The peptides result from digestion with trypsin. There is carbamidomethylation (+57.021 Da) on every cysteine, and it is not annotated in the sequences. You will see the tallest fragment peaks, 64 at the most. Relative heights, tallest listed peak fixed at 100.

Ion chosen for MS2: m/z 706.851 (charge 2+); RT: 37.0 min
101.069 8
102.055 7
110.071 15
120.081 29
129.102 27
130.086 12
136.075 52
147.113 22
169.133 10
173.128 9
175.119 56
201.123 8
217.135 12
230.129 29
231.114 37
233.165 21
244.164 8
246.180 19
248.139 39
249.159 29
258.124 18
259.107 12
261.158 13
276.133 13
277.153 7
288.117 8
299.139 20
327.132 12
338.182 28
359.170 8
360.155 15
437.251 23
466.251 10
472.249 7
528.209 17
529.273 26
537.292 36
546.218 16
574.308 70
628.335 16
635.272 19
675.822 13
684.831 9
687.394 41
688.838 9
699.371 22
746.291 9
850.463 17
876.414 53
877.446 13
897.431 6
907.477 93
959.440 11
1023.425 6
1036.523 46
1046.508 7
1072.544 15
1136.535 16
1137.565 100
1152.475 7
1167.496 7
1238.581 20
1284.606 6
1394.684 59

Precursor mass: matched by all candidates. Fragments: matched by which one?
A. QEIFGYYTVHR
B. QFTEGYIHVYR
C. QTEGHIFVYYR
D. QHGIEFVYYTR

Answer: B
The number of matched b and y ions is 3 for A, 11 for B, 3 for C and 2 for D.

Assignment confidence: 99%
Explained peaks:
mz,ion
1137.57,y9
907.48,y7
574.31,y4
175.12,y1
136.08,imm. Y
1036.52,y8
687.39,y5
248.14,a2
249.16,int. YI-CO
120.08,imm. F
338.18,y2
437.25,y3
1238.58,b10
258.12,b2-H2O
850.46,y6
546.22,b5-NH3
110.07,imm. H
360.16,b3-NH3
276.13,b2
259.11,b2-NH3
288.12,int. TEG
359.17,b3-H2O
101.07,a1
277.15,int. YI
102.06,imm. E